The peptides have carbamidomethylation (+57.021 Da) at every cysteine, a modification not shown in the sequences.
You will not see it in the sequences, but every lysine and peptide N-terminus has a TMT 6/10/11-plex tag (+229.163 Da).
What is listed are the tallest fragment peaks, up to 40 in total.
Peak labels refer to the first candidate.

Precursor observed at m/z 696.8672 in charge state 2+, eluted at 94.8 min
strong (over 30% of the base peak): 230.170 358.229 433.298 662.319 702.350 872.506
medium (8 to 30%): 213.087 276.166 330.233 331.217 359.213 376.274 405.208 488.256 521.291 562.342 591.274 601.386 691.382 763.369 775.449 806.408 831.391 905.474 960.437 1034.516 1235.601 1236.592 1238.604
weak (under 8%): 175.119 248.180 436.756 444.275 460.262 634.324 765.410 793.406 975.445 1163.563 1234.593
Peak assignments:
m/z 230.170: intact tag
m/z 331.217: a1
m/z 359.213: b1
m/z 376.274: y1
m/z 433.298: y2
m/z 460.262: a2
m/z 488.256: b2
m/z 562.342: y3
m/z 691.382: y4
m/z 702.350: b4
m/z 806.408: y5
m/z 831.391: b5
m/z 905.474: y6
m/z 960.437: b6
m/z 1034.516: y7
Proposed peptide: EEVDEEGK
Certainty: secure, 99%
Other candidates: none close
Modified residues: only the fixed ones
Formula: C53[13C]8H99N11[15N]2O23
Theoretical neutral mass: 1391.7186 Da
Precursor error: +0.9 ppm
Intensity explained: 48%
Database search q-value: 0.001
Protein: Prelamin-A/C (LMNA, P02545)
Location: 443-450
Species: Homo sapiens
Peptide ends: one end was not made by the enzyme

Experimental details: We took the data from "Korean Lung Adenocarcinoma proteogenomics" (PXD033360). Taxonomy: Homo sapiens. Cleaved with trypsin. Which instrument and fragmentation? Q Exactive and HCD.